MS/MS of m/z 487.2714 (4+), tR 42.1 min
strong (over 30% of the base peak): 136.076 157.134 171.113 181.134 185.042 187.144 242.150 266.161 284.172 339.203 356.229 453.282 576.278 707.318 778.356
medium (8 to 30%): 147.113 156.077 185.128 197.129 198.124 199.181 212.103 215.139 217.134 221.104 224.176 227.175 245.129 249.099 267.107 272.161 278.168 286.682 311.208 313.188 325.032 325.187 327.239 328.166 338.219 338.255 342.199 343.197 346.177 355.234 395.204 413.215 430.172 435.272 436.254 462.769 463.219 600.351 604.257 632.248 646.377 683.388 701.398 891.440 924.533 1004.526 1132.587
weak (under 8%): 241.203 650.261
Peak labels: imm(Y) = 136.076, y1 = 147.113, int AL-28 = 157.134, int LG = 171.113, int AL = 185.128, int TL-28 = 187.144, int TL-18 = 197.129, int LI-28 = 199.181, int NP = 212.103, int TL = 215.139, int PF-28 = 217.134, b2-18 = 224.176, int LI = 227.175, int LGA = 242.150, int PF = 245.129, int EH-18 = 249.099, y2-18 = 266.161, int EH = 267.107, int TLG = 272.161, y2 = 284.172, int LNP = 325.187, int PFT-18 = 328.166, b3-18 = 338.219, b3-17 = 339.203, b6-18(2+) = 342.199, int TLGA = 343.197, int PFT = 346.177, int LGAL = 355.234, b3 = 356.229, y3-18 = 395.204, y3 = 413.215, int YEH = 430.172, b4-18 = 435.272, b8(2+) = 436.254, b4 = 453.282, b9-18(2+) = 462.769, y4 = 576.278, b5 = 600.351, b6-18 = 683.388, b6 = 701.398, y5 = 707.318, y6 = 778.356, y7 = 891.440, b9-18 = 924.533, y8 = 1004.526, y10 = 1132.587
Proposed sequence: KLNPFTLGALIAMYEHK [0.99]
Calculated monoisotopic mass: 1945.0495 Da | Mass error: +3.6 ppm | Intensity explained: 82% | Bond coverage: 14 of 16 | Precursor neutral mass: 1945.056 Da | Order not shown by the fragments: K1-N3

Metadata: Digestion: trypsin. Spectra from Q Exactive, fragmentation method HCD.